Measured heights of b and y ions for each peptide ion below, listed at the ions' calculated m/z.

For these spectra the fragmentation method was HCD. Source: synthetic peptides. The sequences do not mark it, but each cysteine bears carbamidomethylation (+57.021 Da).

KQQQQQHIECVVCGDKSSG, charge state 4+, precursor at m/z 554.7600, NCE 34
(163.071 8) y2
(250.103 2) y3
(257.161 3) b2
(275.627 1) y6 2+
(321.172 1) b5 2+
(355.642 21) y7 2+
(378.198 12) y4
(383.532 1) b9 3+
(385.219 2) b3
(405.177 4) y8 2+
(436.875 1) b10 3+
(453.731 34) b7 2+
(510.273 25) b8 2+
(550.247 32) y6
(574.794 75) b9 2+
(654.809 100) b10 2+
(656.312 4) b16 3+
(685.323 2) b17 3+
(704.344 35) b11 2+
(710.277 63) y7
(753.878 5) b12 2+
(769.395 4) b6
(809.346 7) y8
(906.454 5) b7
(1019.538 2) b8

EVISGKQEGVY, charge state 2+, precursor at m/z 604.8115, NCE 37
(182.081 100) y1
(229.118 87) b2
(281.150 7) y2
(338.171 1) y3
(342.202 6) b3
(436.230 1) b8 2+
(467.214 1) y4
(486.256 1) b5
(540.290 6) y10 2+
(595.272 4) y5
(614.351 3) b6
(723.367 7) y6
(742.409 4) b7
(780.389 13) y7
(867.421 27) y8
(871.452 5) b8
(928.473 9) b9
(980.505 8) y9
(1027.542 1) b10

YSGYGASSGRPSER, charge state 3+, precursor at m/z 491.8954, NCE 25
(175.119 2) y1
(251.103 17) b2
(308.124 3) b3
(394.704 1) y7 2+
(438.220 4) y8 2+
(471.187 1) b4
(473.739 5) y9 2+
(488.246 1) y4
(502.249 41) y10 2+
(583.781 15) y11 2+
(585.762 3) b12 2+
(612.292 100) y12 2+
(655.808 65) y13 2+

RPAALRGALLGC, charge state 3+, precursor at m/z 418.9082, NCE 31
(179.048 100) y1
(236.070 65) y2
(361.725 9) b7 2+
(397.243 16) b8 2+
(453.785 60) b9 2+
(510.327 45) b10 2+
(538.838 81) b11 2+

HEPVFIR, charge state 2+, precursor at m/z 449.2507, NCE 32
(175.119 19) y1
(267.109 47) b2
(288.203 2) y2
(316.200 1) y5 2+
(435.271 3) y3
(534.340 2) y4
(610.298 1) b5
(631.393 100) y5
(723.382 3) b6
(760.435 15) y6

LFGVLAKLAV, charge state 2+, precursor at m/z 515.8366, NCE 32
(118.086 17) y1
(189.123 20) y2
(261.160 95) b2
(302.207 7) y3
(307.715 3) y6 2+
(318.181 87) b3
(417.250 17) b4
(430.302 37) y4
(459.295 6) y9 2+
(501.340 51) y5
(530.334 4) b5
(601.371 6) b6
(614.424 78) y6
(713.492 12) y7
(729.466 22) b7
(770.513 100) y8
(842.550 10) b8
(913.587 6) b9
(917.582 24) y9

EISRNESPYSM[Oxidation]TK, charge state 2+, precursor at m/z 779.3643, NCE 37
(147.113 41) y1
(243.134 8) b2
(248.160 58) y2
(395.196 10) y3
(457.222 16) b8 2+
(482.228 23) y4
(486.267 15) b4
(600.310 15) b5
(729.353 43) b6
(742.344 12) y6
(816.385 100) b7
(1076.501 41) b9
(1163.533 32) b10

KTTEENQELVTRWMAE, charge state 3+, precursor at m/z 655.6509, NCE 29
(148.060 100) y1
(219.098 58) y2
(230.150 5) b2
(331.198 5) b3
(350.138 13) y3
(352.167 7) b6 2+
(416.196 13) b7 2+
(446.721 4) y7 2+
(460.240 7) b4
(480.717 26) b8 2+
(537.259 4) b9 2+
(589.283 14) b5
(637.317 9) b11 2+
(692.318 10) y5
(703.326 14) b6
(715.368 26) b12 2+
(793.366 73) y6
(808.407 22) b13 2+
(831.384 20) b7
(873.928 30) b14 2+
(892.435 68) y7
(909.446 27) b15 2+
(960.427 38) b8
(1005.519 33) y8
(1073.511 17) b9
(1134.561 10) y9

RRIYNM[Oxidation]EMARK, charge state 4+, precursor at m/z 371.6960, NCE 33
(147.113 7) y1
(157.108 4) b2 2+
(213.650 3) b3 2+
(253.149 3) y4 2+
(295.182 9) b4 2+
(303.214 5) y2
(313.210 2) b2
(352.204 100) b5 2+
(374.251 42) y3
(425.721 11) b6 2+
(490.243 5) b7 2+
(505.292 27) y4
(589.357 2) b4
(634.334 4) y5
(703.400 2) b5